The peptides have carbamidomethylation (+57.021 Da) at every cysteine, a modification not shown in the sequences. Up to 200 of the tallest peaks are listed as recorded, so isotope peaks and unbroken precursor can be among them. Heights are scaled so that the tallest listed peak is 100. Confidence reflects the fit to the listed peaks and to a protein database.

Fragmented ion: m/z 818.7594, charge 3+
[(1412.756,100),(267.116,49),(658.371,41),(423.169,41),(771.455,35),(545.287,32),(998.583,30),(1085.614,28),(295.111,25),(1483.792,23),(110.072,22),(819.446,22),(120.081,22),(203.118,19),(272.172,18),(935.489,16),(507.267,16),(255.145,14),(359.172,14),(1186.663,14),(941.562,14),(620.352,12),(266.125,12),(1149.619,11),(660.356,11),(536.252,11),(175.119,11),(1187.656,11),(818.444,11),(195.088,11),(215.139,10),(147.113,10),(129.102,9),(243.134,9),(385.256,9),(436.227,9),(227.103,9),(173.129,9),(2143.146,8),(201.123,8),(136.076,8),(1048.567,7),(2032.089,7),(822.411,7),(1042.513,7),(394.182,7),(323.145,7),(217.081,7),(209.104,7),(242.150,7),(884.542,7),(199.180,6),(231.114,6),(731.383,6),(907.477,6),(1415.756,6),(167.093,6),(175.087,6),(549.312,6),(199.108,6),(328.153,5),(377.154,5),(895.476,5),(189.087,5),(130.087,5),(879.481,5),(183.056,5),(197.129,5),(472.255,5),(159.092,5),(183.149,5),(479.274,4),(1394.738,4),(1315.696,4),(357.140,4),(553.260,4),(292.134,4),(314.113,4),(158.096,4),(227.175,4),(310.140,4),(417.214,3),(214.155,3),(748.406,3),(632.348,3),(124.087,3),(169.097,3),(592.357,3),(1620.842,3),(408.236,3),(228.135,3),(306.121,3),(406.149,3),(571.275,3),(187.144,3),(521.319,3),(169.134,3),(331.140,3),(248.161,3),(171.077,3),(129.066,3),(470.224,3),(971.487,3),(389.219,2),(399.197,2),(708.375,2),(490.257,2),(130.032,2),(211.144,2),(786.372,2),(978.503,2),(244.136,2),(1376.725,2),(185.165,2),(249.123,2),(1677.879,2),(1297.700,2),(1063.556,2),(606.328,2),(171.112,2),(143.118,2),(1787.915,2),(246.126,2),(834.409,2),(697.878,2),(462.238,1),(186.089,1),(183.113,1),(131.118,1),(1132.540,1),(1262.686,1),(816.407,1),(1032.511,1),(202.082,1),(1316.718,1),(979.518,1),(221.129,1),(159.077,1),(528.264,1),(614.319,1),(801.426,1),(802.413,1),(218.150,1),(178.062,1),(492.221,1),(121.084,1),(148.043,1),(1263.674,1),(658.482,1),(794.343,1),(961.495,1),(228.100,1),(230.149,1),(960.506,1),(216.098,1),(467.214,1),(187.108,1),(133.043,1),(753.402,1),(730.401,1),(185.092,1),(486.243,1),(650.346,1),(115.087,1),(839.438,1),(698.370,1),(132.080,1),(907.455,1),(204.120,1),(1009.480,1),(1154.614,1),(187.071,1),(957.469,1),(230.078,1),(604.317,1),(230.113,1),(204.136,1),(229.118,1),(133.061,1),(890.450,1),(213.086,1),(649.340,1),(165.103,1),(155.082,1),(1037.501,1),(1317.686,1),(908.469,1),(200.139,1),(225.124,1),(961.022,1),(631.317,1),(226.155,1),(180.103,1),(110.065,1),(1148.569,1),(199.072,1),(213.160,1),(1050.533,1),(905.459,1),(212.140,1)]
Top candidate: M[Oxidation]FQLLQGHAPETSGGLLICLPR, probability 0.99
Calculated mass: 2453.2559 Da | Explained intensity: 63% | Bonds covered: 20 of 21 | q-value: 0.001 | Measured neutral mass: 2453.256 Da | Order not shown by the fragments: M1-F2
Labelled peaks: 175.119 (y1), 272.172 (y2), 385.256 (y3), 545.287 (y4), 658.371 (y5), 771.455 (y6), 884.542 (y7), 941.562 (y8), 998.583 (y9), 1085.614 (y10), 1186.663 (y11), 1315.696 (y12), 1412.756 (y13), 1483.792 (y14), 1620.842 (y15), 1677.879 (y16), 839.438 (y16++), 2032.089 (y19), 295.111 (b2), 423.169 (b3), 536.252 (b4), 649.340 (b5), 486.243 (b8++), 1042.513 (b9), 255.145 (y2-NH3), 528.264 (y4-NH3), 1297.700 (y12-H2O), 1394.738 (y13-H2O), 697.878 (y13-H2O++), 698.370 (y13-NH3++), 802.413 (y15-NH3++), 1787.915 (y17-H2O), 2143.146 (y20-NH3), 231.114 (b2-CH4SO), 359.172 (b3-CH4SO), 472.255 (b4-CH4SO), 816.407 (b7-H2O), 907.477 (b8-CH4SO), 267.116 (a2), 143.118 (internal GL-CO), 167.093 (internal GH-CO), 169.097 (internal AP), 171.077 (internal TS-H2O), 171.112 (internal GL), 183.149 (internal LP-CO), 186.089 (internal QG), 189.087 (internal TS), 195.088 (internal GH), 199.108 (internal PE-CO), 199.180 (internal LL-CO), 202.082 (internal SGG), 209.104 (internal HA), 211.144 (internal LP), 214.155 (internal QL-CO), 227.103 (internal PE), 227.175 (internal LL), 228.135 (internal GGL), 242.150 (internal QL), 266.125 (internal GHA), 310.140 (internal PET-H2O), 323.145 (internal QGH), 328.153 (internal PET), 389.219 (internal FQL), 394.182 (internal QGHA), 436.227 (internal LQGH), 110.072 (imm H), 120.081 (imm F), 133.043 (imm C(cam)), 121.084 (imm F isotope)

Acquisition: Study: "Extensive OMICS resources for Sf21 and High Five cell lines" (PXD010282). Organisms in this study: Spodoptera frugiperda and Trichoplusia ni. The sample: strain: Sf21; material: cells; extract: tryptic peptides, high pH reversed-phase prefractionated; method: MaxQuant Andromeda peak list, HCD FTMS. Proteins were proteolysed with trypsin. The peak lists were processed by MaxQuant, which moves fragments of known charge to their 1+ m/z.